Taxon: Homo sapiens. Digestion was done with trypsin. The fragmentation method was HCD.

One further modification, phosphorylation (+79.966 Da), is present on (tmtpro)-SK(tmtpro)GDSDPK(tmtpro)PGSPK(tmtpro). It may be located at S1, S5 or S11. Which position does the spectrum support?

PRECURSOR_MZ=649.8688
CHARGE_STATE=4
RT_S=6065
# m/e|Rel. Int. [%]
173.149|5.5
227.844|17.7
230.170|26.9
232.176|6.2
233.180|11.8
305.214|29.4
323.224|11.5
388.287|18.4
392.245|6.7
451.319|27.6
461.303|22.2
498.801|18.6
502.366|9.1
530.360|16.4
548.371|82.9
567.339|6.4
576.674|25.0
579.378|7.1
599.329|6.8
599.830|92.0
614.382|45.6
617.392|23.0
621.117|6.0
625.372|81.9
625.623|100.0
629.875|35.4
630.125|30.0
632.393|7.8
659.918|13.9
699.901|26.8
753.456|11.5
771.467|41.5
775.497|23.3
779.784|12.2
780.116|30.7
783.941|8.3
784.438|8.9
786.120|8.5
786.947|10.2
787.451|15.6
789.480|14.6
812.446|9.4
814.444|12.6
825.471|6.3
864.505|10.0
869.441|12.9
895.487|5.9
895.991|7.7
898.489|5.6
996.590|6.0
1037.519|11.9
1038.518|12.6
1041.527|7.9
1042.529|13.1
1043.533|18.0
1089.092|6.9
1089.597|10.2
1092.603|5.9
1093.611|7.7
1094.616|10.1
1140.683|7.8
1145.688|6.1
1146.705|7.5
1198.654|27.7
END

Position of the modification: S11. Written out: (tmtpro)-SK(tmtpro)GDSDPK(tmtpro)PGS(ph)PK(tmtpro). A fit to b6++ at 599.830, y7++ at 699.901 and b6 at 1198.654 is obtained with S11 and not with S5. There is a fit between b6++ at 599.830, y7++ at 699.901 and b6 at 1198.654 and S11, and none between b6++ at 599.830, y7++ at 699.901 and b6 at 1198.654 and S1.

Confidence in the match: near certain
Ions assigned: 451.319 y1 +K(tmtpro) | 548.371 y2 +P | 869.441 y5 +PGS(ph) | 699.901 y7++ +PK(tmtpro) | 392.245 b1 +(tmtpro)-S | 996.590 b4 +K(tmtpro)GD | 498.801 b4++ | 1198.654 b6 +SD | 599.830 b6++ | 864.505 b8++ +PK(tmtpro) | 576.674 b8+++ | 530.360 y2-H2O | 617.392 y3-H3PO4 | 771.467 y5-H3PO4 | 625.372 prec-H3PO4++++ | 305.214 cleaved tag | 625.623 prec-H3PO4++++ 13C